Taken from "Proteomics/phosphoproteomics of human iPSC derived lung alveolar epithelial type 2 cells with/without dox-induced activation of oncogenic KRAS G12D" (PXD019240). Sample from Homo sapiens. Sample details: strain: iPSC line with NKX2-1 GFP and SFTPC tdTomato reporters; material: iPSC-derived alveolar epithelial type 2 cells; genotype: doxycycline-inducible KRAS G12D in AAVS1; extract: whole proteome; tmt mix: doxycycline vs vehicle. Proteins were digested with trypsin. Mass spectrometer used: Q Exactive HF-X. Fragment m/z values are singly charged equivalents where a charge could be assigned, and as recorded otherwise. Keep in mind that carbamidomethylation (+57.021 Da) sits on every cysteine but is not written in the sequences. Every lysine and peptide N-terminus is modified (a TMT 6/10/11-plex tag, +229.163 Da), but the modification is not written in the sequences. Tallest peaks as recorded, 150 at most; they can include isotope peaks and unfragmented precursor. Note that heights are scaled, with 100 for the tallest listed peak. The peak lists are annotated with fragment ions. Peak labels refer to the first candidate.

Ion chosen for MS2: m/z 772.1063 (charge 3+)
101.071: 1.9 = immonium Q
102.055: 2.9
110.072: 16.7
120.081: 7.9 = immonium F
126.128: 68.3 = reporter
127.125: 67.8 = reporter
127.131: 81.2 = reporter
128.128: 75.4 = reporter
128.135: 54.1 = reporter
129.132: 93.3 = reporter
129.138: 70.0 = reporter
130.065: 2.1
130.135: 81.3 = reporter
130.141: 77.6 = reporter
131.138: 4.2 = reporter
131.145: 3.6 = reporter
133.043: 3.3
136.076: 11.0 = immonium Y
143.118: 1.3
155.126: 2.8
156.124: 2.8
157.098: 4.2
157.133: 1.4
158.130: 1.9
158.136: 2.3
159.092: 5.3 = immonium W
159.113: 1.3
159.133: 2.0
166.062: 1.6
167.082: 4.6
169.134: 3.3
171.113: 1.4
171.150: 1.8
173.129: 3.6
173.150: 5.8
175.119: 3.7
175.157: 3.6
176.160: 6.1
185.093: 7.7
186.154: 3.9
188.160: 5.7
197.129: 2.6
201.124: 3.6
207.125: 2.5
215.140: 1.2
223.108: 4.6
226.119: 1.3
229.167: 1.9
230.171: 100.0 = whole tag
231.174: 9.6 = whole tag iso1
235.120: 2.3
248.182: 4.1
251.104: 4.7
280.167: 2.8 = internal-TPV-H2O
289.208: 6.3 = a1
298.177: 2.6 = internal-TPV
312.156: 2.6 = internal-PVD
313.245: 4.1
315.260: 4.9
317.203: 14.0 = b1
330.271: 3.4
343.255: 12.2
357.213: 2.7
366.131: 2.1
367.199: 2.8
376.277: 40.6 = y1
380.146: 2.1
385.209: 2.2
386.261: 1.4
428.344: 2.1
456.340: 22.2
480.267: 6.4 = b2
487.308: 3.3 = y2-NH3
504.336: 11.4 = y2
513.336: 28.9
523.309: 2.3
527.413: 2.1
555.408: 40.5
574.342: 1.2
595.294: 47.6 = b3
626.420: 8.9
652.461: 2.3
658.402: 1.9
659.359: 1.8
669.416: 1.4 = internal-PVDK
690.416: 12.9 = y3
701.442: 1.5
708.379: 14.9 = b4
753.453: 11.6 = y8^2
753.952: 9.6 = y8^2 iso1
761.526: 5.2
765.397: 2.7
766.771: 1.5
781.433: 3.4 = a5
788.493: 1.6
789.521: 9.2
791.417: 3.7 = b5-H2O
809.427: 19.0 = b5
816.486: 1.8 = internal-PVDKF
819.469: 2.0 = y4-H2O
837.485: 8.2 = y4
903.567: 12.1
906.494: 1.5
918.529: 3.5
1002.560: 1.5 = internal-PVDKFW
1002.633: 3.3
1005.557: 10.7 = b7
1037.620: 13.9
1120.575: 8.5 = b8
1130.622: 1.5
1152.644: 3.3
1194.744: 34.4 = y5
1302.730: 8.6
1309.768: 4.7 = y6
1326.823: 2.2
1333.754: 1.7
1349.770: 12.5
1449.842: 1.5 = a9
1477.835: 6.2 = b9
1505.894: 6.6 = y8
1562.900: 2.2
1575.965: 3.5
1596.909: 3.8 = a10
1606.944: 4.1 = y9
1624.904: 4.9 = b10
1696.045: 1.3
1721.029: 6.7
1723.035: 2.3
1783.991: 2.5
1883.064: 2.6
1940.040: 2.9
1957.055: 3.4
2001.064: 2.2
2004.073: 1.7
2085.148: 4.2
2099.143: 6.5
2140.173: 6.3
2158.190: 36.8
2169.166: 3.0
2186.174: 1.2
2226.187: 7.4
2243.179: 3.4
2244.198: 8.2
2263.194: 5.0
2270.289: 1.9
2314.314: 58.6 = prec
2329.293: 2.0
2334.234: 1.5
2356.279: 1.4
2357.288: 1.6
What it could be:
* SYDLTPVDKFWQK, 99%
Mods: only the fixed ones | Elemental formula: C101[13C]12H171N20[15N]3O28 | Precursor error: -0.3 ppm | Backbone bonds with an ion: 11 of 12 | From protein: Sec1 family domain-containing protein 1 (SCFD1, Q8WVM8) | Position in protein: 316-328 | Organism: Homo sapiens | Neutral mass: 2313.297 Da